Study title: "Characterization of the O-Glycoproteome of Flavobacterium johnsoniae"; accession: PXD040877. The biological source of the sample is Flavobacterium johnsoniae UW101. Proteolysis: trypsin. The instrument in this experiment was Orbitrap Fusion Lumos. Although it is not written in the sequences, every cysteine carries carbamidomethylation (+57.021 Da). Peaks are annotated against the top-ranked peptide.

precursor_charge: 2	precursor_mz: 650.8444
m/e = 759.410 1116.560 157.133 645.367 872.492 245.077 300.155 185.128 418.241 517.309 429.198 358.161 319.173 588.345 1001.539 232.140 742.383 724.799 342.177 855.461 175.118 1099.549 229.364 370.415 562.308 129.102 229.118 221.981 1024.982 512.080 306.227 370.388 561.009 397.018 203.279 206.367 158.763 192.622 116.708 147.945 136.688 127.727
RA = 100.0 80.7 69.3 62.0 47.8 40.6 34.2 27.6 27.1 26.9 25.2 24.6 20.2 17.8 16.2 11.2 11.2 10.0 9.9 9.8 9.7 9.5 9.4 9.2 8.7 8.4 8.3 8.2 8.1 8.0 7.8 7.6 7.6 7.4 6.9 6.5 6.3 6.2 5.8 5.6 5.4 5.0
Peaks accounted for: 759.41 (y_8) | 1116.56 (y_11) | 157.13 (a_2) | 645.37 (y_7) | 872.49 (y_9) | 245.08 (int DE) | 300.16 (b_3) | 185.13 (b_2) | 418.24 (y_4) | 517.31 (y_5) | 429.20 (b_4) | 358.16 (int IDE) | 319.17 (y_3) | 588.35 (y_6) | 1001.54 (y_10) | 232.14 (y_2) | 742.38 (y_8-NH3) | 342.18 (int NGAV) | 855.46 (y_9-NH3) | 175.12 (y_1) | 229.12 (int ID)
Assignment: AIDELNGAVVSGR
Conf.: high
Calculated monoisotopic mass: 1299.6783 Da
Precursor error: -3.1 ppm
Intensity explained: 81%
Source protein: RNP-1 like RNA-binding protein (Fjoh_1303, A5FKE1)
Position in protein: 58-70
Protein's organism: Flavobacterium johnsoniae
Neutral mass: 1299.674 Da
Order taken from the database: A1-I2